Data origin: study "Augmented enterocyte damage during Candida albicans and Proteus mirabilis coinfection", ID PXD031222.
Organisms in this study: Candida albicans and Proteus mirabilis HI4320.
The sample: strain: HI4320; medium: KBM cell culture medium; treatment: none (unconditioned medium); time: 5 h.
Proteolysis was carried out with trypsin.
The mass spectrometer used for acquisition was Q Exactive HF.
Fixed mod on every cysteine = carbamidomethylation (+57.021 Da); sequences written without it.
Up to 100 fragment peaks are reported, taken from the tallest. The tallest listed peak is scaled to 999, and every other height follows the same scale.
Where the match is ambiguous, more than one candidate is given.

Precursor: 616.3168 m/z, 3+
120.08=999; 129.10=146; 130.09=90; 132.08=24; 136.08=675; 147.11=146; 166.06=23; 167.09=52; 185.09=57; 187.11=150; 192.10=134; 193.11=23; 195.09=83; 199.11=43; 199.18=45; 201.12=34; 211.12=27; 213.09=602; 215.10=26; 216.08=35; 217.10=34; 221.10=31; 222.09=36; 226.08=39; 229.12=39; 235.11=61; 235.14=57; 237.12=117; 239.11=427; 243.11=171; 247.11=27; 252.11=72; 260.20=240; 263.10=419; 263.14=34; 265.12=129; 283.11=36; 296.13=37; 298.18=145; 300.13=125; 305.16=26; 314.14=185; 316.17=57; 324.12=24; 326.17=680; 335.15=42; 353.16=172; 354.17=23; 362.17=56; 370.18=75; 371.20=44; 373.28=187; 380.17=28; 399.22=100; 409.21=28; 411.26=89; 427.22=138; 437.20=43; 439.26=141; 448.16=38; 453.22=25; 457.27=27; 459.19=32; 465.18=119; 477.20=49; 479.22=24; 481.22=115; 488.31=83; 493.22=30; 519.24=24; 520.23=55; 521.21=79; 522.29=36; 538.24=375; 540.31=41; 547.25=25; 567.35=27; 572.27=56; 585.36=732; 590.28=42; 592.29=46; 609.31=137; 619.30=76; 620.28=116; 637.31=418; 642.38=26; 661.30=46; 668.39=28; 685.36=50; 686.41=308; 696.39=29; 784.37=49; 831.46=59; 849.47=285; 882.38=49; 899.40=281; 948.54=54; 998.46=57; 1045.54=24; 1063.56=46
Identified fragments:
147.11,y1 +K
260.20,y2 +L
373.28,y3 +I
488.31,y4 +D
585.36,y5 +P
686.41,y6 +T
849.47,y7 +Y
948.54,y8 +V
1063.56,y9 +D
239.11,b2 +TH
353.16,b3 +N
481.22,b4 +Q
538.24,b5 +G
637.31,b6 +V
784.37,b7 +F
899.40,b8 +D
129.10,y1-H2O
130.09,y1-NH3
567.35,y5-H2O
668.39,y6-H2O
831.46,y7-H2O
221.10,b2-H2O
335.15,b3-H2O
520.23,b5-H2O
521.21,b5-NH3
619.30,b6-H2O
620.28,b6-NH3
882.38,b8-NH3
211.12,a2
453.22,a4
609.31,a6
185.09,PD-CO internal
187.11,DV-CO internal
199.11,TP internal
201.12,DI-CO internal
213.09,PD internal
215.10,DV internal
229.12,DI internal
235.11,FD-CO internal
237.12,YT-CO internal
243.11,NQ internal
247.11,YT-H2O internal
252.11,HN internal
263.10,FD internal
265.12,YT internal
296.13,TPD-H2O internal
300.13,NQG internal
314.14,TPD internal
326.17,PDI internal
362.17,VFD internal
380.17,HNQ internal
427.22,TPDI internal
439.26,PDIL internal
477.20,YTPD internal
479.22,DVYT internal
120.08,Imm-F
136.08,Imm-Y
Plausible peptides:
- THNQGVFDVYTPDILK, 99%
Calculated monoisotopic mass: 1845.9261 Da
Error: +1.3 ppm
Share of listed intensity explained: 83%
Cleavages seen: 14 of 15
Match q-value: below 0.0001
From protein: Formate acetyltransferase (pflB, B4EV98)
Organism: Proteus mirabilis
Neutral mass: 1845.929 Da